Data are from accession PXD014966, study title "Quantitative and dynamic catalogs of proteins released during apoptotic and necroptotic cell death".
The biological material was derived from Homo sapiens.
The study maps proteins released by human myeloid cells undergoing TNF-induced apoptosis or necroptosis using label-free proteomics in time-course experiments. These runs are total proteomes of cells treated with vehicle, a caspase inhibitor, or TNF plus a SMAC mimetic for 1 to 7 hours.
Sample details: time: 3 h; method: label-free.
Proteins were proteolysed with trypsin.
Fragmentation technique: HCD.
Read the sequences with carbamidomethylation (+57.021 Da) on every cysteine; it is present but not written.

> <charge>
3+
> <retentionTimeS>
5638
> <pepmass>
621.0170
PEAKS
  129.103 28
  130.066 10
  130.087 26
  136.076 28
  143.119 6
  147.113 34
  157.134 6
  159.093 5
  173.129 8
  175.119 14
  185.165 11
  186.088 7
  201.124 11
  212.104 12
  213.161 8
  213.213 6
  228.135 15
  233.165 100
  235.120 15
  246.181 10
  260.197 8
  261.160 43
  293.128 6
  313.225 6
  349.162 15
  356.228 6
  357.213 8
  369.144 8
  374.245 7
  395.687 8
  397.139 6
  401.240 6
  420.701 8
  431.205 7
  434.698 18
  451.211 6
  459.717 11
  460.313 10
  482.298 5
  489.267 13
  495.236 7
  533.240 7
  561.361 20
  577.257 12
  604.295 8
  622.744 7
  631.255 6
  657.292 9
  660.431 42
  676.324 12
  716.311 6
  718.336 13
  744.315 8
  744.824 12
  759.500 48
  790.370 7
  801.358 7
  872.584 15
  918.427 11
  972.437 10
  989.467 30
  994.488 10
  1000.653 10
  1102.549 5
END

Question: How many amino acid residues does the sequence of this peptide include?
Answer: It contains 18 residues.

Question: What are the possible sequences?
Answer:
* PHNPMVNAGAIVVTSLIK - high, 99%

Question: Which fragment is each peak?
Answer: 129.103 -> y1-H2O, 130.087 -> y1-NH3, 147.113 -> y1, 173.129 -> int VT-CO, 185.165 -> int IV-CO, 186.088 -> int NA, 201.124 -> int VT, 212.104 -> int NP, 213.161 -> int IV, 235.120 -> b2, 260.197 -> y2, 349.162 -> b3, 395.687 -> b7++, 401.240 -> int VTSL, 431.205 -> b8++, 459.717 -> b9++, 460.313 -> y4, 495.236 -> b10++, 561.361 -> y5, 577.257 -> b5, 660.431 -> y6, 676.324 -> b6, 759.500 -> y7, 790.370 -> b7, 872.584 -> y8, 918.427 -> b9, 972.437 -> b10-NH3, 989.467 -> b10, 1000.653 -> y10, 1102.549 -> b11

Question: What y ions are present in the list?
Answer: y1, y2, y4, y5, y6, y7, y8 and y10.